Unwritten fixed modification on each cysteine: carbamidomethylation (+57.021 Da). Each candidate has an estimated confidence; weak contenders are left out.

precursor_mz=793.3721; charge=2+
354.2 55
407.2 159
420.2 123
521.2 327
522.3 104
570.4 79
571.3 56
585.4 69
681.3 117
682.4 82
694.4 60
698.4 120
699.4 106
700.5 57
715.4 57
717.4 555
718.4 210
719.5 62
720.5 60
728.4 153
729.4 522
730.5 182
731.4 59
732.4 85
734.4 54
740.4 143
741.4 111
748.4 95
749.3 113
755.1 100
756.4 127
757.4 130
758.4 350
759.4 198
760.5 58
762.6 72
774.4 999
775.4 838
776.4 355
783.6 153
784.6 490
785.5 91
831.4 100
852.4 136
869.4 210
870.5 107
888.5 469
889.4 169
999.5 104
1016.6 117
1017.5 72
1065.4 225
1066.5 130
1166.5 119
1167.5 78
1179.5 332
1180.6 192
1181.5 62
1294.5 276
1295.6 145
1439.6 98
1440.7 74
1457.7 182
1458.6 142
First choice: KYDYQGNPVTGTDK
Est. probability: 99%
Mods: none
Calculated monoisotopic mass: 1584.7420 Da
Precursor mass error: -7.8 ppm
Bonds covered: 10 of 13
Precursor neutral mass: 1584.730 Da
Assigned peaks:
354.2 55 ?
407.2 159 b3
420.2 123 y4
521.2 327 y5
522.3 104 y5 iso1
570.4 79 b4
571.3 56 ?
585.4 69 ?
681.3 117 b5-NH3
682.4 82 ?
694.4 60 ?
698.4 120 b5
699.4 106 ?
700.5 57 ?
715.4 57 ?
717.4 555 y7
718.4 210 y7 iso1
719.5 62 ?
720.5 60 ?
728.4 153 ?
729.4 522 y13(2+)
730.5 182 ?
731.4 59 ?
732.4 85 ?
734.4 54 ?
740.4 143 ?
741.4 111 ?
748.4 95 ?
749.3 113 ?
755.1 100 ?
756.4 127 ?
757.4 130 ?
758.4 350 ?
759.4 198 ?
760.5 58 ?
762.6 72 ?
774.4 999 ?
775.4 838 ?
776.4 355 ?
783.6 153 ?
784.6 490 precursor-H2O(2+)
785.5 91 ?
831.4 100 y8
852.4 136 b7-NH3
869.4 210 b7
870.5 107 ?
888.5 469 y9
889.4 169 y9 iso1
999.5 104 y10-NH3
1016.6 117 y10
1017.5 72 y10 iso1
1065.4 225 b9
1066.5 130 b9 iso1
1166.5 119 b10
1167.5 78 b10 iso1
1179.5 332 y11
1180.6 192 y11 iso1
1181.5 62 ?
1294.5 276 y12
1295.6 145 y12 iso1
1439.6 98 b13
1440.7 74 ?
1457.7 182 y13
1458.6 142 y13 iso1

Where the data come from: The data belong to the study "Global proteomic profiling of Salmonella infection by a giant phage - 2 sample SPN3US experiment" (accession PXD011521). Proteins were digested with trypsin. Spectra were acquired on LTQ Orbitrap Velos. Fragment m/z values are accurate only to about 0.5.